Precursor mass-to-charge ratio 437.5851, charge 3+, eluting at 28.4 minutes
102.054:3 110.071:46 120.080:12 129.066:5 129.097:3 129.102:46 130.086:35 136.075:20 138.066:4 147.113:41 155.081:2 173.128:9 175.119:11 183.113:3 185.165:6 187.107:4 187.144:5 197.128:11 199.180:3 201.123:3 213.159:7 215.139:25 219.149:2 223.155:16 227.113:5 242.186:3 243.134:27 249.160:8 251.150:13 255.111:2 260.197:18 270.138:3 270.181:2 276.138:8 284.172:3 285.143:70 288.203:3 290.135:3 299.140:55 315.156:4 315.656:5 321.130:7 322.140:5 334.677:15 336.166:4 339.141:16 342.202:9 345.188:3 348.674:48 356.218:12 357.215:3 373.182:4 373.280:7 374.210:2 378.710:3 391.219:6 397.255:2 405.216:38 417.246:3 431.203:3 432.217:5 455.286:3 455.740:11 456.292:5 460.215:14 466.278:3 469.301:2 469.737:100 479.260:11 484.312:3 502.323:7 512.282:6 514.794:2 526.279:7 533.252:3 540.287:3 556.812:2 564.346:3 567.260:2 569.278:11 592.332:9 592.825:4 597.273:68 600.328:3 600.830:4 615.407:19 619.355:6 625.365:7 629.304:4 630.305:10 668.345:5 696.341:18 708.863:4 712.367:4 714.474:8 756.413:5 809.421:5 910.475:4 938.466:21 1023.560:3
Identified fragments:
147.113	y1 +K
260.197	y2 +L
373.280	y3 +I
187.144	y3(2+)
502.323	y4 +E
615.407	y5 +L
714.474	y6 +V
373.182	b3 +SRE
460.215	b4 +S
597.273	b5 +H
299.140	b5(2+)
696.341	b6 +V
348.674	b6(2+)
809.421	b7 +L
405.216	b7(2+)
938.466	b8 +E
469.737	b8(2+)
526.279	b9(2+) +I
129.102	y1-H2O
130.086	y1-NH3
242.186	y2-H2O
484.312	y4-H2O
227.113	b2-NH3
290.135	b5-H2O(2+)
345.188	a3
432.217	a4
569.278	a5
668.345	a6
910.475	a8
185.165	int. VL-CO
213.159	int. VL
215.139	int. LE-CO
243.134	int. LE
342.202	int. VLE
356.218	int. LEI
455.286	int. VLEI
469.301	int. LEIL
479.260	int. HVLE
102.054	immonium E
110.071	immonium H
Potential peptides: {"SRESHVLEILK": "very strong"}
Modifications: none
Elemental formula: C57H99N17O18
Monoisotopic mass: 1309.7354 Da
Precursor mass error: -1.5 ppm
Share of listed intensity explained: 65%
Bonds covered: 8 of 10
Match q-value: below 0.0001
Observed mass: 1309.733 Da
Order not shown by the fragments: S1-E3

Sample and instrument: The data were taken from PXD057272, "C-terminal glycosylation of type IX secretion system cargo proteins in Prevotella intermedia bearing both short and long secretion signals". The analysed material came from Prevotella intermedia ATCC 25611 = DSM 20706. The sample: strain: ATCC 25611; medium: brain-heart infusion and tryptic soy broth with hemin, vitamin K and cysteine; time: 24 h growth. Cleavage enzyme: trypsin. Source instrument: Orbitrap Fusion Lumos.